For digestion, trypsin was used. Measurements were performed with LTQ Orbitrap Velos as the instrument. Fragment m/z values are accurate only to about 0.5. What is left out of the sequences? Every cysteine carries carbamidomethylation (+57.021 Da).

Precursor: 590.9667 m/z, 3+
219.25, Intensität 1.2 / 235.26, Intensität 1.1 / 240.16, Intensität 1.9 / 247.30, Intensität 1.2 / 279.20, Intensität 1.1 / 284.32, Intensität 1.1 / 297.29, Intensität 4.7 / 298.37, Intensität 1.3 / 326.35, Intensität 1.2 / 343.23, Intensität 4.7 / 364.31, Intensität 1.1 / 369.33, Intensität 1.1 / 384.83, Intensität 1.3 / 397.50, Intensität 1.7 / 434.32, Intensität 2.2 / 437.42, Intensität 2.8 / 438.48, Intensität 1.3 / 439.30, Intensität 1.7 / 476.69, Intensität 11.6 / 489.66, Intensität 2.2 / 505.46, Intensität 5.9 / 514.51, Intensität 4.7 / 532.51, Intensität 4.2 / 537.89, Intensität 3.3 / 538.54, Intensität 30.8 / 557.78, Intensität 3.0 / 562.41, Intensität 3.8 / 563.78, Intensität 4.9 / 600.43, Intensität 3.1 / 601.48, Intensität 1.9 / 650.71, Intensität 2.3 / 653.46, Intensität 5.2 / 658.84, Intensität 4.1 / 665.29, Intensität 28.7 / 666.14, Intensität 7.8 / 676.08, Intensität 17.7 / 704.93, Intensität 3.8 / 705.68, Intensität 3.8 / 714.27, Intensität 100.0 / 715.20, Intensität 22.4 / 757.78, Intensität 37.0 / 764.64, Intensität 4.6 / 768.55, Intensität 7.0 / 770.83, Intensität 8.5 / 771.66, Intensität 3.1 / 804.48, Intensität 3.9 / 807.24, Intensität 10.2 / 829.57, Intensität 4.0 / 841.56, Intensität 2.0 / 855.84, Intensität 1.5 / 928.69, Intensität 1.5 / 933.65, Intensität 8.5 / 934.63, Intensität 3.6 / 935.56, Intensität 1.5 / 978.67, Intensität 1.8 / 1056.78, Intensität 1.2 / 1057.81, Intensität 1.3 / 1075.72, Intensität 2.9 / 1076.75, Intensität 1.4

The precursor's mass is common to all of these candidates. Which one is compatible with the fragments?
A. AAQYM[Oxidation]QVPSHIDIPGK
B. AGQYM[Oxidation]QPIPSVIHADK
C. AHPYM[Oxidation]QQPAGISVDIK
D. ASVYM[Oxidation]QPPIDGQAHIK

D fits best. Matching b and y ions: 1 for A, 6 for B, 2 for C and 12 for D.

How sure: very high
Peaks accounted for:
  538.54 y10²⁺ or y14³⁺
  653.46 y6
  676.08 y12²⁺
  757.78 y13²⁺
  768.55 y7
  807.24 y14²⁺
  841.56 y15-H2O²⁺
  1075.72 y10
  1076.75 y10 13C